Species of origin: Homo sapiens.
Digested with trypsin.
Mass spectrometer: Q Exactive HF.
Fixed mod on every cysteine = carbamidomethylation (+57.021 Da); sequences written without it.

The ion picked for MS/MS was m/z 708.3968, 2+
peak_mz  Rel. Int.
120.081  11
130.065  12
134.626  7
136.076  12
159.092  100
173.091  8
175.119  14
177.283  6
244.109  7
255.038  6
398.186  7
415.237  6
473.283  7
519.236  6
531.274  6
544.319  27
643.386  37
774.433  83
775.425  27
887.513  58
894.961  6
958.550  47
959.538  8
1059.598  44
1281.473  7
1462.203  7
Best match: LGWTALMVAAINR
Confidence in the match: 99%
Modified residues: none
Elemental formula: C64H106N18O16S
Mass error: +2.5 ppm
Bonds covered: 8 of 12
Protein: Mitochondrial disaggregase (CLPB, Q9H078)
Organism: Homo sapiens
Residues the ladder does not order: L1-W3, A10-N12
Explained peaks:
- immonium W, 159.092
- y7, 774.433
- y8, 887.513
- y9, 958.550
- y10, 1059.598
- y6, 643.386
- y5, 544.319
- y1, 175.119
- internal-TA, 173.091
- internal-GW, 244.109
- y4, 473.283
- internal-ALMV, 415.237